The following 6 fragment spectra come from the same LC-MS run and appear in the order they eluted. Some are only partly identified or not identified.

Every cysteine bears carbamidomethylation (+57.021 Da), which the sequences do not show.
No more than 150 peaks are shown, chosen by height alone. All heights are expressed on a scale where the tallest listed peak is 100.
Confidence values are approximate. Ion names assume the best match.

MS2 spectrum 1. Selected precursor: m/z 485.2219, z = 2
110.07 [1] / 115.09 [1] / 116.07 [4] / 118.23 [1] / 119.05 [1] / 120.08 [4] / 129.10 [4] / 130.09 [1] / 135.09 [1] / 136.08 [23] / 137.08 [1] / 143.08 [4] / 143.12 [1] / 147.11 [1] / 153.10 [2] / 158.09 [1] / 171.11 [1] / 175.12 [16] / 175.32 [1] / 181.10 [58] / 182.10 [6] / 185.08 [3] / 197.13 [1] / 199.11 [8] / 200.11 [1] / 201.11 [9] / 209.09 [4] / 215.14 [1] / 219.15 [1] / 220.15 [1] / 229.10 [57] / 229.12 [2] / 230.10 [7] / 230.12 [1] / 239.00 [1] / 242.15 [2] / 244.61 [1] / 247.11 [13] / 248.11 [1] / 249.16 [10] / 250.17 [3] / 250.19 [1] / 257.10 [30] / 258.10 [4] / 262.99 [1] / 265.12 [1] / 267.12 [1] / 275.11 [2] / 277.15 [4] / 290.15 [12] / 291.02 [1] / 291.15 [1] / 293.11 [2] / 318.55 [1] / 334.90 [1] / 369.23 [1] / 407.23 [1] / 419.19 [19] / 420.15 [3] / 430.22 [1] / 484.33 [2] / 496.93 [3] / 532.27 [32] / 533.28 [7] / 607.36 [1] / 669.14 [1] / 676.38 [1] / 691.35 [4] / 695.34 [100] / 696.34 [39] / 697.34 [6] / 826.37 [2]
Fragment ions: y5 = 695.34, y5 isotope = 696.34, y4 = 532.27, b2-H2O = 257.10, imm(Y) = 136.08, y3 = 419.19, y1 = 175.12, a2 = 247.11, y2 = 290.15, int. YL-CO = 249.16, y4 isotope = 533.28, y5 2nd isotope = 697.34, int. YL = 277.15, a1 = 116.07, b2-H2O isotope = 258.10, int. YL-CO isotope = 250.17, b2 = 275.11, y6 = 826.37, imm(Y) isotope = 137.08, y2 isotope = 291.15, a2 isotope = 248.11, y1-NH3 = 158.09
Peptide: [Acetyl]-TMYLEDR [99%]

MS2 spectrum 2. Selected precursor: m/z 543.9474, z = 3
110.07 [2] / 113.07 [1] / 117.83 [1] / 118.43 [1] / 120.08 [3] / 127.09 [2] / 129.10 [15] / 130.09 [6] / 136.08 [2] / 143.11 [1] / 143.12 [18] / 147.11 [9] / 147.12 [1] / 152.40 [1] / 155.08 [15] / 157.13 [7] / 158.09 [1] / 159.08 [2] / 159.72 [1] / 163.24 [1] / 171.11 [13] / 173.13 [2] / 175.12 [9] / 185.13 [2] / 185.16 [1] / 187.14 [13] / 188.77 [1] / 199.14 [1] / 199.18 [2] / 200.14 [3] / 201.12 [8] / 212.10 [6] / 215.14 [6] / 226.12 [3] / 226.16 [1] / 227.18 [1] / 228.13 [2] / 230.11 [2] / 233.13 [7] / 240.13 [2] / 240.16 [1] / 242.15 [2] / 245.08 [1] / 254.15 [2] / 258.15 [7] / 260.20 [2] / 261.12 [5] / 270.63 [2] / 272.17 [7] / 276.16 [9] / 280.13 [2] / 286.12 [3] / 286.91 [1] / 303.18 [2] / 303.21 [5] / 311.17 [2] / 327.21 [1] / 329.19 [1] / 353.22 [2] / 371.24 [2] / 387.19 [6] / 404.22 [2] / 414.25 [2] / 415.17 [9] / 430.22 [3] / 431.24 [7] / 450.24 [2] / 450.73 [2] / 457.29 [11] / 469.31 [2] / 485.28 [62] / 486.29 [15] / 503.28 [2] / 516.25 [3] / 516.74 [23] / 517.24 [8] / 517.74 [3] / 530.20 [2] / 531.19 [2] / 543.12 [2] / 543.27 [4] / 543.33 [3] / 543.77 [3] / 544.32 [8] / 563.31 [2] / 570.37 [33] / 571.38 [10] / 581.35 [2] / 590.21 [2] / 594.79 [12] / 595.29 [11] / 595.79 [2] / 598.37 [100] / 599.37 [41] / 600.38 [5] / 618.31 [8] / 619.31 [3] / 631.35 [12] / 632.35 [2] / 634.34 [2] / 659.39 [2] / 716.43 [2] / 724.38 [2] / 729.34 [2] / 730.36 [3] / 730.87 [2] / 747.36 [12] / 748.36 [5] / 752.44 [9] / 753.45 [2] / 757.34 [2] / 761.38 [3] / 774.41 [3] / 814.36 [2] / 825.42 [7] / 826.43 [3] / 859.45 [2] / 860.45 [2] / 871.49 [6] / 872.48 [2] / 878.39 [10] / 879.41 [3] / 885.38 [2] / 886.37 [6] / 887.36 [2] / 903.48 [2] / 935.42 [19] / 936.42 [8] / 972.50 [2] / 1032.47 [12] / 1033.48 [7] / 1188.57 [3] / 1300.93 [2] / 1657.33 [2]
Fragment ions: b6 = 598.37, b5 = 485.28, b6 isotope = 599.37, a6 = 570.37, y9^2 = 516.74, y8 = 935.42, int. VA-CO = 143.12, int. PG = 155.08, y1-H2O = 129.10, b5 isotope = 486.29, int. VA = 171.11, y9 = 1032.47, y6 = 747.36, a5 = 457.29, y7 = 878.39, a6 isotope = 571.38, y1 = 147.11, b8 = 752.44, y2 = 276.16, int. PGME = 415.17, y9^2 isotope = 517.24, y8 isotope = 936.42, y5 = 618.31, y9 isotope = 1033.48, int. AL-CO = 157.13, y2-H2O = 258.15, y1-NH3 = 130.09, y3-NH3 = 387.19, int. ASA-H2O = 212.10, y6 isotope = 748.36, b6 2nd isotope = 600.38, y9^2 2nd isotope = 517.74, int. PGM = 286.12, y5 isotope = 619.31, int. VQ-CO = 200.14, b2-NH3^2 = 120.08, int. ASA = 230.11, int. AS = 159.08, int. AL = 185.13, b8 isotope = 753.45, y6-H2O = 729.34, int. VQ = 228.13, int. PG-CO = 127.09, int. PGMEN[Deamidated] = 530.20, b4 = 414.25, y4 = 503.28, y3 = 404.22, int. EN[Deamidated] = 245.08, int. VASA = 329.19
Peptide: RVASALPGMEN[Deamidated]VQEK [99%]

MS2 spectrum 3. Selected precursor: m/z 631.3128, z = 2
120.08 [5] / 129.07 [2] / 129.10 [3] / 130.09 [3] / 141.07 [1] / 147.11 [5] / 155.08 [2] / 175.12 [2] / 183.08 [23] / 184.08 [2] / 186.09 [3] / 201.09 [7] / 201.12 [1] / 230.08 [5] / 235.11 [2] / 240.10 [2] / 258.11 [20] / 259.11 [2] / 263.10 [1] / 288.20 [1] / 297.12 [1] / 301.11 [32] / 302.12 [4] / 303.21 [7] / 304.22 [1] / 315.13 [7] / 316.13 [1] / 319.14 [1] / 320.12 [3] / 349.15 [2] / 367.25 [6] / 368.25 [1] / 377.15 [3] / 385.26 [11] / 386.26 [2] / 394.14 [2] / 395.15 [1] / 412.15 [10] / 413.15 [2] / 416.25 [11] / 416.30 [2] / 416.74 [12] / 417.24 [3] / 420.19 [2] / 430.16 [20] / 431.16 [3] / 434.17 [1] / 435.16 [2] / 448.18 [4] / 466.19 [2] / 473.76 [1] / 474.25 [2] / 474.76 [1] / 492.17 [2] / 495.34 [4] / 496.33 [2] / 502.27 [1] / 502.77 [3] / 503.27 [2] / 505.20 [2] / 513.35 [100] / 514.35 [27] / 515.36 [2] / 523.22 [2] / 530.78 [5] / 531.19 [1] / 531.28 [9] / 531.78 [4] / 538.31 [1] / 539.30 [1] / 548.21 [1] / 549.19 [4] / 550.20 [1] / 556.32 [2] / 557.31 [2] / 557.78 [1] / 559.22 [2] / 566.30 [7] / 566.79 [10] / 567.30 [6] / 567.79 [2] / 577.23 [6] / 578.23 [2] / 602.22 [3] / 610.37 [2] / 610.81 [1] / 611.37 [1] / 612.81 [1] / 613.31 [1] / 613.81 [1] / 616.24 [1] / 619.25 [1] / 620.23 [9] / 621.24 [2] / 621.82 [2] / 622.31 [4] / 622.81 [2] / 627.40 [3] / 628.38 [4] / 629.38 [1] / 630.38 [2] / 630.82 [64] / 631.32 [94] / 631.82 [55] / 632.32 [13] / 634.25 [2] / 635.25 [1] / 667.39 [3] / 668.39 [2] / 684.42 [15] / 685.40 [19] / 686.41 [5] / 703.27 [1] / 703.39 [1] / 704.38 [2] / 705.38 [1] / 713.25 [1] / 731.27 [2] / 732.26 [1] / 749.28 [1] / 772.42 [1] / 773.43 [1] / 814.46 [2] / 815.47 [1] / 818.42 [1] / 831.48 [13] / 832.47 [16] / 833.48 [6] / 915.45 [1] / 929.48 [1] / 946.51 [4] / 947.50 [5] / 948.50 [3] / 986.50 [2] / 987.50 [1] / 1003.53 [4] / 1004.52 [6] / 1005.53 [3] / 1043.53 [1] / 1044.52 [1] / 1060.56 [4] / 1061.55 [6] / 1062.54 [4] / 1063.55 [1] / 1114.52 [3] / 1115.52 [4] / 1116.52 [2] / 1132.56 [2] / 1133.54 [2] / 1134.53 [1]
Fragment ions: y4 = 513.35, precursor^2 = 631.32, precursor^2 isotope = 631.82, int. AGGD = 301.11, y4 isotope = 514.35, y6 = 684.42, precursor^2 2nd isotope = 632.32, y7 = 831.48, y7^2 = 416.25, y2 = 303.21, y11^2 = 566.30, int. PLR = 367.25, y1 = 147.11, imm(F) = 120.08, y10^2 = 530.78, int. GGD = 230.08, y10 = 1060.56, int. AGGD isotope = 302.12, y9 = 1003.53, y4-H2O = 495.34, b11 = 1115.52, precursor-H2O^2 = 622.31, y8 = 946.51, y6-NH3 = 667.39, y5 = 627.40, y1-NH3 = 130.09, int. GDF = 320.12, y1-H2O = 129.10, int. AGG = 186.09, int. GGDF = 377.15, y4 2nd isotope = 515.36, precursor-H2O^2 isotope = 622.81, y7-NH3 = 814.46, y4-NH3 = 496.33, y3 = 416.30, b11 isotope = 1116.52, y5-NH3 = 610.37, y9^2 = 502.27, y8^2 = 473.76, b8 = 749.28, y8-NH3 = 929.48, y10-NH3 = 1043.53, int. FGN = 319.14, y7-NH3 isotope = 815.47, int. DFGN = 434.17, y5-NH3 isotope = 611.37, y10-NH3 isotope = 1044.52, y2 isotope = 304.22, int. PLR isotope = 368.25, y11-NH3^2 = 557.78
Peptide: [Carbamyl]-SAGGDFGNPLRK [90%]

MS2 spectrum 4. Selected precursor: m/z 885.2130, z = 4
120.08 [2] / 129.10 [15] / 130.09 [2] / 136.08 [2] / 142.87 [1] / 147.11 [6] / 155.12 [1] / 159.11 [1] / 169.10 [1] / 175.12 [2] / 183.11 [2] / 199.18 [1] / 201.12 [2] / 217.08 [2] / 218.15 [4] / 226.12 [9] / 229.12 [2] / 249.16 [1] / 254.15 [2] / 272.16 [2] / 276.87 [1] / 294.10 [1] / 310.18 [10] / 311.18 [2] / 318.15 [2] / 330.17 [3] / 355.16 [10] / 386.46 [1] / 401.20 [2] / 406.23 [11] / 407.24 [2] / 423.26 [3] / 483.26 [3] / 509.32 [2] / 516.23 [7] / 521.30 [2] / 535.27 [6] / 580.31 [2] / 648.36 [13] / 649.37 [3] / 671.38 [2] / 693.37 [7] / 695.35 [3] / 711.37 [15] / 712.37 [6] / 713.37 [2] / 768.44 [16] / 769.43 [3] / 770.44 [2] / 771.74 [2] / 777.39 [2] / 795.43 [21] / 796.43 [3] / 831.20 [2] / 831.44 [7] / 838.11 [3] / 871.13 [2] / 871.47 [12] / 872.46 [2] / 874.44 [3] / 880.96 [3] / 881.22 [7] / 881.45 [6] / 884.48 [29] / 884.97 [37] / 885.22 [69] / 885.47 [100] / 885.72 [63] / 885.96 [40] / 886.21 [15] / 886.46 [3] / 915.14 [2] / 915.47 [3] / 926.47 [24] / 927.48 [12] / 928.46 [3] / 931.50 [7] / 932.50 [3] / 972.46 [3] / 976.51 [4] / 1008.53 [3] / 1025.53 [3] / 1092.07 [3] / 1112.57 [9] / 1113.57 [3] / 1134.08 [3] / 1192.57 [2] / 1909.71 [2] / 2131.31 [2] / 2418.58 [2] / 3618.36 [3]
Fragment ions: precursor^4 2nd isotope = 885.47, precursor^4 isotope = 885.22, precursor^4 3rd isotope = 885.72, precursor^4 = 884.97, y8 = 926.47, y7 = 795.43, y1-H2O = 129.10, y6 = 648.36, b23^3 isotope = 871.47, y4 = 406.23, y10 = 1112.57, b5 = 516.23, y1 = 147.11, y5 = 535.27, y2 = 218.15, y6 isotope = 649.37, b22^3 = 838.11, y9 = 1025.53, y7 isotope = 796.43, b3 = 330.17, y10 isotope = 1113.57, b19^2 = 1092.07, imm(F) = 120.08, b23^3 = 871.13, b2 = 217.08, y4 isotope = 407.24, b14-NH3^2 = 777.39, y2-NH3 = 201.12, y1-NH3 = 130.09, b9^2 = 521.30, b4 = 401.20, int. SVM = 318.15
Peptide: TDLADKRQITIEEGEQRAKELSVMFIETSAK at M+1 [90%]

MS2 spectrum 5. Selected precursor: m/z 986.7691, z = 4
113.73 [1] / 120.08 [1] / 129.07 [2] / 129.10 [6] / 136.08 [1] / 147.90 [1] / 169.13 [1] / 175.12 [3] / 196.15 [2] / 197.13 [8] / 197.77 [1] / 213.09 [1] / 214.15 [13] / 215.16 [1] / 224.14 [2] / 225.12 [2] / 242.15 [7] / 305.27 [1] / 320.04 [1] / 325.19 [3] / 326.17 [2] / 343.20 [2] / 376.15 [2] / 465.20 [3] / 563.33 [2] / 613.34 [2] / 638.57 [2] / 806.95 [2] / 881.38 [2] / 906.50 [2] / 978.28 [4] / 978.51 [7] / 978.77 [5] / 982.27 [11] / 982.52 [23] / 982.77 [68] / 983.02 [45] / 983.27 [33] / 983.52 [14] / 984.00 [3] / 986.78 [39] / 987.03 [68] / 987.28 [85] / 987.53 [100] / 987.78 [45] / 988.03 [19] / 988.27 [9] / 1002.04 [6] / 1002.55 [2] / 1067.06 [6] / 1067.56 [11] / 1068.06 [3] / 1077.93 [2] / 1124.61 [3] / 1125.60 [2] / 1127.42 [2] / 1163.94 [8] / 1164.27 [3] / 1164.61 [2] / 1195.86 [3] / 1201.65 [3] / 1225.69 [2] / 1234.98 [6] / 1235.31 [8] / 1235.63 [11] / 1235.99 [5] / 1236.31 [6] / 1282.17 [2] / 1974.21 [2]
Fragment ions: precursor^4 3rd isotope = 987.53, precursor^4 2nd isotope = 987.28, precursor^4 isotope = 987.03, precursor-NH3^4 isotope = 982.77, precursor-NH3^4 2nd isotope = 983.02, precursor^4 = 986.78, precursor-NH3^4 3rd isotope = 983.27, precursor-NH3^4 = 982.52, a2 = 214.15, precursor-H2O^4 = 982.27, y18^2 isotope = 1067.56, b2 = 242.15, y18^2 = 1067.06, y32^3 = 1234.98, y18^2 2nd isotope = 1068.06, b3-H2O = 325.19, y1 = 175.12, y9 = 1124.61, y4 = 563.33, b2-H2O = 224.14, y10 = 1225.69, y14^2 = 806.95, y10^2 = 613.34, b3 = 343.20, b2-NH3 = 225.12, b3-NH3 = 326.17, a2 isotope = 215.16, imm(F) = 120.08, imm(Y) = 136.08
Peptide: QITIEEGEQRAKELSVMFIETSAKTGYNVKQLFR [60%]; else another sequence or form [40%]

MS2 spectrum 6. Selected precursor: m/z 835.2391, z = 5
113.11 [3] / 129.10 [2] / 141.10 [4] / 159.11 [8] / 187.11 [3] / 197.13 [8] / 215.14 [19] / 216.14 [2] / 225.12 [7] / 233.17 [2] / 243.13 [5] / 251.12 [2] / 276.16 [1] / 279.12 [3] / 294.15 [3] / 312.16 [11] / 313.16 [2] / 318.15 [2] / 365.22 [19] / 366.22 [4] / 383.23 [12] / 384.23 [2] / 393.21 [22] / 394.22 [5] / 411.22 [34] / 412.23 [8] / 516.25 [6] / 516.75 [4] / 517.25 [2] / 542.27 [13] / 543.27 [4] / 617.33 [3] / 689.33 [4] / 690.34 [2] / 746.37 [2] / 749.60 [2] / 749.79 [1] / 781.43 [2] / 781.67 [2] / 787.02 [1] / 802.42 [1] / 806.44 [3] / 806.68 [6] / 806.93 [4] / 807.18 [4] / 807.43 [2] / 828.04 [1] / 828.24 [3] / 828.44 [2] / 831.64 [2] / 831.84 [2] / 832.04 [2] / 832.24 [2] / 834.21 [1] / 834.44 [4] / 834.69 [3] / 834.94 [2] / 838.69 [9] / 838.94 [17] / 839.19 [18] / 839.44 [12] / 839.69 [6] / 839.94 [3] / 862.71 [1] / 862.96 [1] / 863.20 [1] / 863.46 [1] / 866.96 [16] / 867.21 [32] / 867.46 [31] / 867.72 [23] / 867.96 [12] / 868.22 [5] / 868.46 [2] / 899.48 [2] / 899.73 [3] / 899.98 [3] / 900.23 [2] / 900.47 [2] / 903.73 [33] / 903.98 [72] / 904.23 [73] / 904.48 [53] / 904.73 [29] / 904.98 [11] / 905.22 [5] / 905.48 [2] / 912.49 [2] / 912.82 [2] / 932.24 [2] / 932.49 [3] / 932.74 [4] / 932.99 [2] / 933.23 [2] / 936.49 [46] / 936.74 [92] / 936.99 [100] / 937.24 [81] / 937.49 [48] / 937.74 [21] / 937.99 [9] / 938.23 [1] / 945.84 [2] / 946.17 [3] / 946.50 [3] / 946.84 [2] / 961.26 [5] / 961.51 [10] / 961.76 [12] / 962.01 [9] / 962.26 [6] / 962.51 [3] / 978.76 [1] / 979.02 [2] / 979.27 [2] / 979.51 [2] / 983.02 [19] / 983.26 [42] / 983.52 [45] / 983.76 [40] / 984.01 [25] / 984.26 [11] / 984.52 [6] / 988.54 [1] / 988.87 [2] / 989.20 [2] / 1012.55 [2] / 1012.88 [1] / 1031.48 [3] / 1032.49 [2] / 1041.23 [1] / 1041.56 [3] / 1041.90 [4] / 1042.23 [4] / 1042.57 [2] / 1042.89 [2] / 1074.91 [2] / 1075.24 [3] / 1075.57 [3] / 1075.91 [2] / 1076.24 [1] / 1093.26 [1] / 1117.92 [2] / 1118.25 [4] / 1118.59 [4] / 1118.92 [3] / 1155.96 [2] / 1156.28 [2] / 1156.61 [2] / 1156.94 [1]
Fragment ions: b4-H2O = 411.22, a2 = 215.14, b5-H2O = 542.27, b3-H2O = 312.16, b4-H2O isotope = 412.23, b2-H2O = 225.12, y9^2 = 516.25, b2 = 243.13, b6-H2O = 689.33, y28^3 2nd isotope = 1041.90, y30^3 2nd isotope = 1118.59, y28^3 3rd isotope = 1042.23, b5-H2O isotope = 543.27, y30^3 isotope = 1118.25, y9^2 isotope = 516.75, y28^3 isotope = 1041.56, y25^3 isotope = 946.17, y29^3 isotope = 1075.24, y25^3 2nd isotope = 946.50, y29^3 2nd isotope = 1075.57, y5 = 617.33, y30^3 3rd isotope = 1118.92, y9 = 1031.48, precursor-NH3^5 isotope = 831.84, a2 isotope = 216.14, y29^3 3rd isotope = 1075.91, precursor-NH3^5 2nd isotope = 832.04, y29^3 = 1074.91, y26^3 2nd isotope = 989.20, y25^3 = 945.84, precursor-NH3^5 = 831.64, y25^3 3rd isotope = 946.84, y9 isotope = 1032.49, y26^3 isotope = 988.87, b3-H2O isotope = 313.16, y6 = 746.37, precursor-NH3^5 3rd isotope = 832.24, b6-H2O isotope = 690.34, y9^2 2nd isotope = 517.25, y30^3 = 1117.92, y1-H2O = 129.10, y28^3 = 1041.23, b7-H2O = 802.42, y2 = 276.16, y26^3 = 988.54
Peptide: ELSVMFIETSAKTGYNVKQLFRRVASALPGMENVQEK at M+1 [70%]; else ELSVMFIETSAKTGYN[Deamidated]VKQLFRRVASALPGMENVQEK [10%]; else ELSVMFIETSAKTGYNVKQ[Deamidated]LFRRVASALPGMENVQEK [5%]

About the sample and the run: The sample was obtained from Homo sapiens. Peptides were produced with trypsin as the protease. Fragmentation technique: HCD.